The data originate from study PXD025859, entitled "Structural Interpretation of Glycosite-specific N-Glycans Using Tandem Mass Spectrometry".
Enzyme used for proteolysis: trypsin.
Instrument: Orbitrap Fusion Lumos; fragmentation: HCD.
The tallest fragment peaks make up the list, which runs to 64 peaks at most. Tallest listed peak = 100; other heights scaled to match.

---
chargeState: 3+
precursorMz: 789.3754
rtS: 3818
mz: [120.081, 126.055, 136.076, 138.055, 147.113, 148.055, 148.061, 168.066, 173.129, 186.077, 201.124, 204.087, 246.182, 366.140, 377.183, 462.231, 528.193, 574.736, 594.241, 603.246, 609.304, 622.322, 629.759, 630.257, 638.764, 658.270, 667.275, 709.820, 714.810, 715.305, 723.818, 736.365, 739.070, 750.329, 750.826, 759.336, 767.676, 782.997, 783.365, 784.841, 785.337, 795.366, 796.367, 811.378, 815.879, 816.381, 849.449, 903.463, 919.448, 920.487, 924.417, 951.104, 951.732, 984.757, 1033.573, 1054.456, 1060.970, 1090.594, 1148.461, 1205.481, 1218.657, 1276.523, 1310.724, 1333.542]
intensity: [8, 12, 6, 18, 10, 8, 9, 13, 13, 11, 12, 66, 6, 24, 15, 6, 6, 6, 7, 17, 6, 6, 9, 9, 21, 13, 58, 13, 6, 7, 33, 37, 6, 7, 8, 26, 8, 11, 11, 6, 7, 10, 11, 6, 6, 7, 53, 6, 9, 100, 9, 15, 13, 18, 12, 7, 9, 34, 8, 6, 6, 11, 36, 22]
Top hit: NSNSHSSTFDAGAGIALNDNFVK
Est. probability: 90%
Modifications: none
Formula: C100H152N30O37
Theoretical neutral mass: 2365.0935 Da
Share of listed intensity explained: 59%
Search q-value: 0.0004
Cleavage: one end was not made by the enzyme
Residues whose order the peaks leave open: N1-A11, D19-F21
Fragment matches: 120.081 is immonium F; 147.113 is y1; 246.182 is y2; 574.736 is b11(2+); 594.241 is b12-H2O(2+); 603.246 is b12(2+); 622.322 is y5; 629.759 is b13-H2O(2+); 630.257 is b13-NH3(2+); 638.764 is b13(2+); 658.270 is b14-H2O(2+); 667.275 is b14(2+); 714.810 is b15-H2O(2+); 715.305 is b15-NH3(2+); 723.818 is b15(2+); 736.365 is y6; 750.329 is b16-H2O(2+); 750.826 is b16-NH3(2+); 759.336 is b16(2+); 783.365 is prec-H2O(3+); 815.879 is b17(2+); 816.381 is b17(2+) isotope; 849.449 is y7; 903.463 is y8-NH3; 920.487 is y8; 1033.573 is y9; 1060.970 is b21(2+); 1090.594 is y10; 1148.461 is b11; 1205.481 is b12; 1218.657 is y12; 1276.523 is b13; 1333.542 is b14